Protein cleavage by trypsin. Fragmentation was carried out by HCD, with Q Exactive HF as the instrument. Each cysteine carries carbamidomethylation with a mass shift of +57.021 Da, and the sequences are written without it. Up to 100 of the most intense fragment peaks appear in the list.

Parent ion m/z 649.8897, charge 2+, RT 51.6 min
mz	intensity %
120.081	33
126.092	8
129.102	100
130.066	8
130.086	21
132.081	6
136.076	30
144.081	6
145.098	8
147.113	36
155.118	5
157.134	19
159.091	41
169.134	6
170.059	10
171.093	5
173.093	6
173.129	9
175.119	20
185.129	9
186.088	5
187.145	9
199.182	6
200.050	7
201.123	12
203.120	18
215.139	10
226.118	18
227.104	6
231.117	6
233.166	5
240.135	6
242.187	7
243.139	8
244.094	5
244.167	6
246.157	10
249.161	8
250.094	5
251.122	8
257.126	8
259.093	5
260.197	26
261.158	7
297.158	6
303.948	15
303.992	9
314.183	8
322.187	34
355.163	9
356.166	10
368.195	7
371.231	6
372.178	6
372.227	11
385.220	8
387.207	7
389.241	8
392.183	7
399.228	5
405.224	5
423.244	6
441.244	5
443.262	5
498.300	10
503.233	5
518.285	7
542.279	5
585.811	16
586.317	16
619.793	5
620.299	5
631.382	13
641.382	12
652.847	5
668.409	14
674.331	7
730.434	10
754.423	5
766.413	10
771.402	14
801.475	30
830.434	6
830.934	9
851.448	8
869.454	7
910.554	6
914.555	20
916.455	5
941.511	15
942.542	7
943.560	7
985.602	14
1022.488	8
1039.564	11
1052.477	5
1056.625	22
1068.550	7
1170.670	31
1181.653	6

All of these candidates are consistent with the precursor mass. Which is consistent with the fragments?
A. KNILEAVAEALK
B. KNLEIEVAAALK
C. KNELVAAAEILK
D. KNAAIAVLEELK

Select D (KNAAIAVLEELK). Counting the matched b and y ions gives 6 for A, 6 for B, 6 for C and 15 for D.

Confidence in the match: 99%
Ion assignments: y1-H2O 129.10, y1 147.11, y11 1170.67, y7 801.48, y2 260.20, y10 1056.63, y1-NH3 130.09, y8 914.56, b2-NH3 226.12, b7 668.41, y9 985.60, prec-NH3(2+) 641.38, b10 1039.56, b5 498.30, y6 730.43, b3 314.18, int. NAA 257.13, b4 385.22, y3 389.24, y2-H2O 242.19, b4-NH3 368.20, y4 518.29, y3-H2O 371.23, b3-NH3 297.16, int. LEE 372.18